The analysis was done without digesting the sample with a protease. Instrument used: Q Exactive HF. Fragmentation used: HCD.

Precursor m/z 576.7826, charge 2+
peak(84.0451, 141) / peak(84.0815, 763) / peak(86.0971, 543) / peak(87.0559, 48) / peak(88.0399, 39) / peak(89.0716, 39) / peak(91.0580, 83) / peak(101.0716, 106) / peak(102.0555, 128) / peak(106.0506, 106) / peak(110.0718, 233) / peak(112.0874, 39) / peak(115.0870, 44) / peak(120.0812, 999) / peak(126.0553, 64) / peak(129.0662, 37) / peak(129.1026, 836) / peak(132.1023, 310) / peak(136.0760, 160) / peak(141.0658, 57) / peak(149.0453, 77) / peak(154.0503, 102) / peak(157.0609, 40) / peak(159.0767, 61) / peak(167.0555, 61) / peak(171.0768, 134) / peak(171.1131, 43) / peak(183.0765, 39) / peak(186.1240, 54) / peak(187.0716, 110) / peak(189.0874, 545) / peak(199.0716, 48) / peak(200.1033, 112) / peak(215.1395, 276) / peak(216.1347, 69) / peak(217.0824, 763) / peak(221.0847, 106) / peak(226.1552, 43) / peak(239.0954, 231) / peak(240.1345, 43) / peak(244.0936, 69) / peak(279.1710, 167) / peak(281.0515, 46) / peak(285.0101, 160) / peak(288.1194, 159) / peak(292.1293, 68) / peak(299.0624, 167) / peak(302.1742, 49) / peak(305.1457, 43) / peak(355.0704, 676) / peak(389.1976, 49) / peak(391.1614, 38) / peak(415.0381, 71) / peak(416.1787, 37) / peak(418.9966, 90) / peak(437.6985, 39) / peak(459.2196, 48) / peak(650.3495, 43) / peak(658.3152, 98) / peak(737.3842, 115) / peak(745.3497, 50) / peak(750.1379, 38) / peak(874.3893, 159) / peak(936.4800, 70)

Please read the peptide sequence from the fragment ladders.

For the precursor at m/z 576.7826 in charge state 2+, the neutral mass is 1151.551 Da.

y series, read from the C-terminus, beginning at water plus a proton (19.018):
y1 132.1023: +113.0845 = L/I
y2 279.1710: +147.0687 = F
y? 650.3495: +371.1785 = an unresolved gap
y? 737.3842: +87.0347 = S
y? 936.4800: +199.0958 = maybe A + Q; order not shown
Intact peptide (MH+) less the final y ion: 216.08 = maybe C + L/I, or D + T, or E + S; order not shown

b series from the N-terminal end, starting value H+ (1.007):
b2 217.0824: +216.0751 = maybe C + L/I, or D + T, or E + S; order not shown
b3 288.1194: +71.0370 = A
b4 416.1787: +128.0593 = Q
b? 745.3497: +329.1710 = an unresolved gap
b? 874.3893: +129.0396 = E
Subtracting water and the last b ion from MH+: 260.16 = maybe F + L/I; order not shown

From b 745.3497, y 650.3495 and the neutral mass: 242.13 = maybe E + L/I, or K + N; order not shown

What the steps support is <gap 216.0751>AQS<gap 242.13>EFL; they leave the rest open. L stands for leucine or isoleucine, which have the same mass.

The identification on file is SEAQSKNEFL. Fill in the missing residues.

SE weighs 216.075, for the gap of 216.0751.
KN weighs 242.138, for the gap of 242.13.
The whole peptide comes to 1151.546 Da, against 1151.551 measured.

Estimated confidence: very strong, 99%
Peak assignments: 132.1023 y1+ | 279.1710 y2+ | 650.3495 y5+ | 737.3842 y6+ | 936.4800 y8+ | 217.0824 b2+ | 288.1194 b3+ | 416.1787 b4+ | 745.3497 b7+ | 874.3893 b8+ | 437.6985 b8++ | 199.0716 b2-H2O+ | 189.0874 a2+ | 391.1614 NEF internal | 459.2196 SKNE internal | 84.0451 imm. E-H2O | 84.0815 imm. K-NH3 | 86.0971 imm. L/I | 87.0559 imm. N | 101.0716 imm. Q | 102.0555 imm. E | 120.0812 imm. F